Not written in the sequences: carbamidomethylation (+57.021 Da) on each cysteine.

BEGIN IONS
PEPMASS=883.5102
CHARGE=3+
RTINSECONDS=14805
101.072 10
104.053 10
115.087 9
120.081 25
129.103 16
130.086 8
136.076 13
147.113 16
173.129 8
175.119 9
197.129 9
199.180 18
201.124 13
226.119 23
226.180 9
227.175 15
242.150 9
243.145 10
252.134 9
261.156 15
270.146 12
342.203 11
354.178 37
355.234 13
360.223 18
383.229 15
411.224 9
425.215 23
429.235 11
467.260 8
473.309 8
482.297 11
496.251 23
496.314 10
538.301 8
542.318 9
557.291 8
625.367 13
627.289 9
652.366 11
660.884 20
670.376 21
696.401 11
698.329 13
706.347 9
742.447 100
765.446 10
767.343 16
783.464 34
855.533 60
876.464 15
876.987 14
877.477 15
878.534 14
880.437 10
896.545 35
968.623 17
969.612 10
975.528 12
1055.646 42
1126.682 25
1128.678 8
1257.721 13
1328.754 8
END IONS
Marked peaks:
147.113 y1
261.156 y2
360.223 y3
473.309 y4
742.447 y7
855.533 y8
968.623 y9
1055.646 y10
1126.682 y11
1257.721 y12
1328.754 y13
876.987 y17++
227.175 b2
342.203 b3
429.235 b4
542.318 b5
670.376 b6
783.464 b7
896.545 b8
129.103 y1-H2O
130.086 y1-NH3
243.145 y2-H2O
411.224 b4-H2O
652.366 b6-H2O
765.446 b7-H2O
878.534 b8-H2O
199.180 a2
173.129 int(SI-CO)
201.124 int(SI)
226.119 int(PQ)
242.150 int(IQ)
252.134 int(PTA-H2O)
270.146 int(PTA)
354.178 int(PQQ)
355.234 int(IQL)
383.229 int(LPTA)
425.215 int(PQQA)
467.260 int(LPQQ)
482.297 int(PTAIV)
496.251 int(PQQAA)
627.289 int(PQQAAM)
101.072 imm(Q)
104.053 imm(M)
ID: LLDSIQLLPQQAAMASILPTAIVNK (confidence 99%)
Chemical formula: C119H206N30O35S; Theoretical neutral mass: 2647.4983 Da; Precursor error: +4.0 ppm; Bonds covered: 18 of 24; Protein: Zinc finger protein ZFPM2 (ZFPM2, Q8WW38); Location: 223-247; Organism: Homo sapiens; Neutral mass: 2647.509 Da; Order not shown by the fragments: P9-A12, P19-A21

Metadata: The sample analysed here came from Homo sapiens. The sample was digested using trypsin. Which fragmentation method? HCD.